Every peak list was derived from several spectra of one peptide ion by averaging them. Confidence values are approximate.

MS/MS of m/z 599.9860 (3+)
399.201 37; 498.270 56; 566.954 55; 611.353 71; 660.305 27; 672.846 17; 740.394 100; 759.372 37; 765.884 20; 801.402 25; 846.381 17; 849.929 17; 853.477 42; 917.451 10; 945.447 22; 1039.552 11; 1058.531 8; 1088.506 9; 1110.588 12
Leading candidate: VPAWSFAWLELVSHR
Assignment confidence: very high
Modified residues: none; Calculated mass: 1796.9362 Da; Share of listed intensity explained: 96%; Bonds covered: 11 of 14
Peak annotations: 399.201 y3; 498.270 y4; 611.353 y5; 740.394 y6; 853.477 y7; 1039.552 y8; 1110.588 y9; 672.846 y11++; 765.884 y12++; 801.402 y13++; 849.929 y14++; 566.954 y14+++; 759.372 b7; 945.447 b8; 1058.531 b9; 917.451 a8; 660.305 int PAWSFA

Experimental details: The sample was sourced from Zea mays. Fragmented using CID.